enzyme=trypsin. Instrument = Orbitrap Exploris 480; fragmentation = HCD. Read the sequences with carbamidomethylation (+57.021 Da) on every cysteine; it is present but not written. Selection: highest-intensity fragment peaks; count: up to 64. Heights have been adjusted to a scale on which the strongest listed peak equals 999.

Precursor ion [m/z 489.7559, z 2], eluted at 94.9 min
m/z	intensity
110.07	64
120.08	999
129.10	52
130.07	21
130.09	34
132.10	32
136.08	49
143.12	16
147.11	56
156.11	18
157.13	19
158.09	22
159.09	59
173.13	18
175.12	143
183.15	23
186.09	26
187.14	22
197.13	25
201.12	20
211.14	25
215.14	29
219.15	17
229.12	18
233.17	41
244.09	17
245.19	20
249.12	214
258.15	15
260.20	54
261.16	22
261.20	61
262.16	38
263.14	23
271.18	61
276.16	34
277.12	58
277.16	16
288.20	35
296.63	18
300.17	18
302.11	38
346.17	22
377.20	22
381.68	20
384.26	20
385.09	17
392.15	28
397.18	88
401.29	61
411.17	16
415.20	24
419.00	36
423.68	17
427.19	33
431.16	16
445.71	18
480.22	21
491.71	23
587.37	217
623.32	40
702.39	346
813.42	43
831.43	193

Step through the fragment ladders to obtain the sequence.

The precursor, m/z 489.7559 with charge state 2+, has neutral mass 977.497 Da.

y series, read from the C-terminus, starting from water plus a proton (19.018):
y1 175.12: +156.10 = R
y2 288.20: +113.08 = L/I
y3 401.29: +113.09 = L/I
y4 587.37: +186.08 = W
y5 702.39: +115.02 = D
y6 831.43: +129.04 = E
What is left from the last y ion to MH+: 147.07 = F

b series, N-terminal end first, starting from the mass of a proton (1.007):
b2 277.12: +276.11 = a mass that would fit E + F
b3 392.15: +115.03 = D

matched_peptide = FEDWLLR; calculated_mass = 977.497 Da. Telling L from I takes more than these masses.

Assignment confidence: 99%
Peak identities: 120.08 Imm-F | 702.39 y5 | 587.37 y4 | 249.12 a2 | 831.43 y6 | 175.12 y1 | 401.29 y3 | 271.18 y2-NH3 | 159.09 Imm-W | 277.12 b2 | 813.42 y6-H2O | 302.11 internal DW | 288.20 y2 | 392.15 b3 | 415.20 internal DWL | 158.09 y1-NH3 | 384.26 y3-NH3 | 300.17 internal WL | 431.16 internal EDW